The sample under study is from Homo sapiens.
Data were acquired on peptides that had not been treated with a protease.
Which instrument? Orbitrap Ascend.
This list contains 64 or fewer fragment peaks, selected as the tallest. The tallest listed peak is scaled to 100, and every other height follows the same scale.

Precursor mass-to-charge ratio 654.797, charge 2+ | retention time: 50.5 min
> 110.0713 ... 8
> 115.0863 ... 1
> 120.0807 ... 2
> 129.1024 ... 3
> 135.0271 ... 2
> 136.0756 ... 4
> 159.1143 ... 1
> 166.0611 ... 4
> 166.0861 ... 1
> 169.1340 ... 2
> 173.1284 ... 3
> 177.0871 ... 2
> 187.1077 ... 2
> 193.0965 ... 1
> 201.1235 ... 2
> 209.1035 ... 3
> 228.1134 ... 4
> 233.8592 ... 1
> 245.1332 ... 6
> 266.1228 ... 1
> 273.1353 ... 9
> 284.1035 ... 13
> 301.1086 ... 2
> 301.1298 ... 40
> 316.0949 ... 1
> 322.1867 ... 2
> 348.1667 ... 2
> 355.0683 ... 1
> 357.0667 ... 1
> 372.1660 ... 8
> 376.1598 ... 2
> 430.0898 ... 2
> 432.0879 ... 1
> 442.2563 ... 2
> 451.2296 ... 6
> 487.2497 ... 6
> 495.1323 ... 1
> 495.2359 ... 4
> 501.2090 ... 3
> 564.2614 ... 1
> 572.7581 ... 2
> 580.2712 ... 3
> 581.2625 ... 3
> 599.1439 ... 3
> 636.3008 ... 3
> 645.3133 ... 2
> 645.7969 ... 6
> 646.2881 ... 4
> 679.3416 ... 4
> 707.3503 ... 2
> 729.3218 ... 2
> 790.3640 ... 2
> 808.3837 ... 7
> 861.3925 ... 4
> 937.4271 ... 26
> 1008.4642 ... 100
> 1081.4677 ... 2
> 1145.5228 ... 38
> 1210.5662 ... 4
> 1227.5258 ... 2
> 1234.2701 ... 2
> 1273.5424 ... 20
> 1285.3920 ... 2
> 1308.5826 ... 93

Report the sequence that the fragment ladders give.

For precursor m/z 654.797 and charge 2+: neutral mass 1307.579 Da.

y series, read from the C-terminus, beginning at water plus a proton (19.018):
y1 166.0861: +147.0683 = F
y2 322.1867: +156.1006 = R
y3 451.2296: +129.0429 = E
y4 580.2712: +129.0416 = E
y5 679.3416: +99.0704 = V
y6 808.3837: +129.0421 = E
y7 937.4271: +129.0434 = E
y8 1008.4642: +71.0371 = A
y9 1145.5228: +137.0586 = H
From the last y ion to the intact peptide (MH+): 163.06 = Y

b ladder from the N-terminus, baseline proton = 1.007:
b2 301.1298: +300.1225 = possibly H + Y, or N + W (order not shown)
b3 372.1660: +71.0362 = A
b4 501.2090: +129.0430 = E
b6 729.3218: +228.1128 = possibly D + L/I, or E + V, or M + P (order not shown)

Peptide match YHAEEVEERF; calc. mass 1307.578 Da.

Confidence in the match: 0.99
Peaks accounted for:
166.0861: y1
322.1867: y2
451.2296: y3
580.2712: y4
679.3416: y5
808.3837: y6
937.4271: y7
1008.4642: y8
1145.5228: y9
301.1298: b2
372.1660: b3
501.2090: b4
729.3218: b6
564.2614: y9-H2O(2+)
273.1353: a2
645.7969: prec-H2O(2+)
646.2881: prec-NH3(2+)
1308.5826: prec
209.1035: internal HA
110.0713: Imm-H
120.0807: Imm-F
136.0756: Imm-Y